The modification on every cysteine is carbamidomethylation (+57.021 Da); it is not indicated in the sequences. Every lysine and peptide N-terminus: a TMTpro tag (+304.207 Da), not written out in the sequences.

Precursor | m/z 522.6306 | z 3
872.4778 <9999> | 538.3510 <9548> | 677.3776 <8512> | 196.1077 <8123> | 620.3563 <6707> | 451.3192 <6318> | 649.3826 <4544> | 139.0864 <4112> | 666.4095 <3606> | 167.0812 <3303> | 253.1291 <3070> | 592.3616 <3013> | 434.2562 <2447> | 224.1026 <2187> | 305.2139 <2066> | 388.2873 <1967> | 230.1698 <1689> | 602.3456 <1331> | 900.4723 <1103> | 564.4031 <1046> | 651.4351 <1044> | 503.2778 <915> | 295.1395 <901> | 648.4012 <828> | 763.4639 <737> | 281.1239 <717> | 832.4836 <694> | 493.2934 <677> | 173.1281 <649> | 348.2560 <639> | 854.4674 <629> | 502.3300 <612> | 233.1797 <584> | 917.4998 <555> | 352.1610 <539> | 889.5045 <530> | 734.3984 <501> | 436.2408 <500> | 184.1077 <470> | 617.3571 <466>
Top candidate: ESVGGS[-18.0106]PQSK (90%)
Modifications: dehydration on S6; Precursor error: -0.4 ppm; Intensity explained: 77%; Backbone bonds with an ion: 8 of 9; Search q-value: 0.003; Precursor neutral mass: 1564.870 Da
Peak assignments: 872.4778 y6-NH3 | 538.3510 y2 | 677.3776 b4 | 620.3563 b3 | 451.3192 y1 | 649.3826 y3-NH3 | 139.0864 S[-18.0106]P-CO internal | 666.4095 y3 | 167.0812 S[-18.0106]P internal | 592.3616 a3 | 434.2562 b1 | 224.1026 GS[-18.0106]P internal | 305.2139 intact tag | 602.3456 b3-H2O | 900.4723 b7 | 503.2778 b2-H2O | 295.1395 S[-18.0106]PQ internal | 648.4012 y3-H2O | 763.4639 y4 | 281.1239 GGS[-18.0106]P internal | 832.4836 y5 | 493.2934 a2 | 352.1610 GS[-18.0106]PQ internal | 889.5045 y6 | 734.3984 b5

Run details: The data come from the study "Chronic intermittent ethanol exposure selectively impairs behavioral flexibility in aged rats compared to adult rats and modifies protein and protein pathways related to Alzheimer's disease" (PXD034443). The origin of the sample is Rattus norvegicus. Recorded for this sample: material: hippocampus; time: aged (70 weeks old at start); extract: phosphopeptide enrichment; tmt mix: ethanol gavage and water gavage rats; fraction: 5. Digestion protease: trypsin. Acquisition was done on Q Exactive HF.